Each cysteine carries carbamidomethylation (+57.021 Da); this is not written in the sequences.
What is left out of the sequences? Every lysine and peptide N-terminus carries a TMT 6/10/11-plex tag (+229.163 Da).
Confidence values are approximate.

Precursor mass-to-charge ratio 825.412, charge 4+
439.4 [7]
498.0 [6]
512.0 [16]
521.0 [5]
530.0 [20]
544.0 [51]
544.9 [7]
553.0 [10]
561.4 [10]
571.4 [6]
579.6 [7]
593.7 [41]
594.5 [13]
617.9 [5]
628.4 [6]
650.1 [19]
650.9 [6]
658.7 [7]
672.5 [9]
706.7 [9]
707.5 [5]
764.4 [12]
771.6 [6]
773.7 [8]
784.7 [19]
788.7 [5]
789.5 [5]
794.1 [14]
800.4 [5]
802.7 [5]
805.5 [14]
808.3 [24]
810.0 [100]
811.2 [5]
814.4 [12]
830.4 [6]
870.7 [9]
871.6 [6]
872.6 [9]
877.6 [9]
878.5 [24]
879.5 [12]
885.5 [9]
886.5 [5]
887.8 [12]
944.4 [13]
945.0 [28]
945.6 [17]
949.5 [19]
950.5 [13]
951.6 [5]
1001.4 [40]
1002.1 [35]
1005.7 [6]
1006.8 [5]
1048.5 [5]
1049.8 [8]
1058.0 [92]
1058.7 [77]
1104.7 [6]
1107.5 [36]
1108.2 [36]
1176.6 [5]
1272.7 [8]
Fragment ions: 870.7 = y8 | 887.8 = y15^2 | 944.4 = y16^2 +N | 1001.4 = y17^2 +L | 1058.0 = y18^2 +I | 1107.5 = y19^2 +V | 949.5 = b6 | 544.0 = b7^2 +H | 650.1 = b9^2 +VI | 706.7 = b10^2 +L | 877.6 = b13^2 +NDI | 571.4 = y5-H2O | 764.4 = y13-H2O^2 | 593.7 = b8^2 or y10^2 | 773.7 = y13^2 or y7 | 878.5 = b5 or y15-H2O^2 | 950.5 = b6 M+1
Match: EEM[+15.9949]QDAHVILNDITEECRPPSSLITR
Confidence: 90%
Alternatives: nothing close
PTMs: oxidation on M3 | Monoisotopic mass: 3297.6172 Da | Bond coverage: 8 of 25 | From protein: Integrin-linked kinase-associated serine/threonine phosphatase 2C (ILKAP, Q9H0C8) | Organism: Homo sapiens

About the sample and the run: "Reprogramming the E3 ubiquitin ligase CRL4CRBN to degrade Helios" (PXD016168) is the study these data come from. Organism: Homo sapiens. Sample details: run type: fraction series; strain: Jurkat; material: cells; health: T-cell acute lymphoblastic leukemia cell line; time: 4 hours; tmt channels: vehicle (DMSO) x3, ALV1 1 µM, ALV2 1 µM; fraction: 17. Peptides were generated by digestion with trypsin. The spectra come from Orbitrap Fusion Lumos, and fragmentation was by CID. Expect fragment mass errors of up to 0.5 m/z.